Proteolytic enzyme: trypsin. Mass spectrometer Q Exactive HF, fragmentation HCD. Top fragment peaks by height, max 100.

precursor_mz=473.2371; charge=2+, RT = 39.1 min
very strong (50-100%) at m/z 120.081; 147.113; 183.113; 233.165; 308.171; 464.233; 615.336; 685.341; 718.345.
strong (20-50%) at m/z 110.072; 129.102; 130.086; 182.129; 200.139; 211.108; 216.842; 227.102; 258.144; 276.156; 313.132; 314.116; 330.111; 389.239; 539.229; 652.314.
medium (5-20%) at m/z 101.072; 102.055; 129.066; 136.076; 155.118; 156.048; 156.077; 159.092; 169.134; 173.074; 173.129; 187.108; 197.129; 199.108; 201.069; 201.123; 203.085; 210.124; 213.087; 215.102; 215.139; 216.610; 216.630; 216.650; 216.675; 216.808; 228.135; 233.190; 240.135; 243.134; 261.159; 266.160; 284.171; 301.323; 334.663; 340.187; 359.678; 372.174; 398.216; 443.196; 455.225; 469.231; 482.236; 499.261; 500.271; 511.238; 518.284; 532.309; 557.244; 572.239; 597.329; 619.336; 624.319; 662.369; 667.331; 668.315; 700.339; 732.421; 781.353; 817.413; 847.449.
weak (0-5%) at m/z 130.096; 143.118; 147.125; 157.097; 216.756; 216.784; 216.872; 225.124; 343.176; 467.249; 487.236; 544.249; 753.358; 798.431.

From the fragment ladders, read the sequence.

The precursor at m/z 473.2371 with charge 2+ has a neutral mass of 944.460 Da.

y ions read from the C-terminal end; the starting point is water plus a proton (19.018):
y1 147.113: +128.095 = K
y2 276.156: +129.043 = E
y3 389.239: +113.083 = L/I
y4 518.284: +129.045 = E
y5 615.336: +97.052 = P
y6 718.345: +103.009 = C
y7 817.413: +99.068 = V
From the last y ion to the intact peptide (MH+): 128.05 = Q

b series, read from the N-terminus, beginning at a proton (1.007):
b2 228.135: +227.128 = a gap (could be A + R, or L/I + N, or Q + V, in either order)
b? 557.244: +329.109 = a stretch of undetermined residues
The whole peptide (MH+ - H2O) lies 370.21 above the last b ion, matching a stretch of undetermined residues

Peptide: QVCPELEK | calculated mass: 944.464 Da. The mass differences alone cannot distinguish L from I.

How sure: confident, 99%
Matched peaks: a1 101.072, Imm-E 102.055, y1-H2O 129.102, y1-NH3 130.086, y1 147.113, int. CP-CO 173.074, int. PE-CO 199.108, a2 200.139, int. CP 201.069, int. VC 203.085, b2-H2O 210.124, b2-NH3 211.108, int. EL-CO 215.139, int. EL-H2O 225.124, int. PE 227.102, b2 228.135, int. EL 243.134, y2-H2O 258.144, y2 276.156, y5²⁺ 308.171, b3-H2O 313.132, b3-NH3 314.116, int. CPE 330.111, int. PEL 340.187, y6²⁺ 359.678, y3 389.239, int. CPEL 443.196, p-H2O²⁺ 464.233, int. PELE 469.231, y4-H2O 500.271, y4 518.284, b5-H2O 539.229, b5 557.244, y5-H2O 597.329, y5 615.336, b6-H2O 652.314, y6-H2O 700.339, y6 718.345, b7-H2O 781.353, y7 817.413